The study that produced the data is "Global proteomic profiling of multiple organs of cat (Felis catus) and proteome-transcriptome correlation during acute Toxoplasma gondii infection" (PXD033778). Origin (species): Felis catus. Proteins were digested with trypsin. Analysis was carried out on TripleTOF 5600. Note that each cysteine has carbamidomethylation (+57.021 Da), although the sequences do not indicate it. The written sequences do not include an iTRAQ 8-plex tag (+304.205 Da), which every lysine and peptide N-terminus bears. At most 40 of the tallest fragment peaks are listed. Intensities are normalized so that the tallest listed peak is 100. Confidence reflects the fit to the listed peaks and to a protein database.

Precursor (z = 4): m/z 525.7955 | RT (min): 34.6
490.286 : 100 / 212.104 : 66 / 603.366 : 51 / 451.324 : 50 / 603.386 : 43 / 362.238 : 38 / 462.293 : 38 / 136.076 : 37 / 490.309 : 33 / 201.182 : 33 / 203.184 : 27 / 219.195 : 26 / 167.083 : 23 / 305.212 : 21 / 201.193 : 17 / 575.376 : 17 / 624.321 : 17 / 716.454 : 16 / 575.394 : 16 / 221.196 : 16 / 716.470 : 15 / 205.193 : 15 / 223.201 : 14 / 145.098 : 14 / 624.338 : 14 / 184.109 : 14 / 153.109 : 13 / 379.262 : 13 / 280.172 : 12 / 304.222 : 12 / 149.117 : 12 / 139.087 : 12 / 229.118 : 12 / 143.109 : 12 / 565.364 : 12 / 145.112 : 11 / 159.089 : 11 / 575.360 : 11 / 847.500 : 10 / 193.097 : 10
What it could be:
* GQILMPNIGYGSNK | confident, 99%
Molecular formula: C79[13C]14H154N24[15N]2O26S | Precursor error: -6.2 ppm | Bonds covered: 7 of 13 | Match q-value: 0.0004 | Source protein: 60S ribosomal protein L32 (RPL32, A0ABI7X602) | Position in protein: 72-85 | Organism: Felis catus | Precursor neutral mass: 2099.153 Da
Fragment ions: y1 +K (451.324), y2 +N (565.364), b1 +G (362.238), b2 +Q (490.286), b3 +I (603.386), b4 +L (716.454), b5 +M (847.500), a2 (462.293), a3 (575.376), immonium Y (136.076), whole tag (305.212)